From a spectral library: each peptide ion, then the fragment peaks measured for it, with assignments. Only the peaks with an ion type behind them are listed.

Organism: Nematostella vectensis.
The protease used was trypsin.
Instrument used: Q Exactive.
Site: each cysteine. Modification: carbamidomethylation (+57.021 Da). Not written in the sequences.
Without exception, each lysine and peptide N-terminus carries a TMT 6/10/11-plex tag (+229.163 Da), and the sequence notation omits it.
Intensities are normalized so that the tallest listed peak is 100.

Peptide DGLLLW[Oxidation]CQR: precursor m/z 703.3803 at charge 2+
[
101.071	7 <imm Q>
112.087	11 <imm R-NH3>
133.043	9 <imm C(cam)>
158.092	8 <y1-NH3>
175.118	47 <y1>
230.169	100 <whole tag>
286.151	7 <y2-NH3>
317.201	7 <a1>
345.196	22 <b1>
402.217	12 <b2>
446.180	7 <y3-NH3>
487.307	11 <a3>
515.301	22 <b3>
628.386	37 <b4>
648.254	7 <y4-NH3>
665.280	8 <y4>
741.468	36 <b5>
778.365	10 <y5>
891.443	8 <y6>
943.544	13 <b6>
1061.552	43 <y8>
]
Certainty: 90%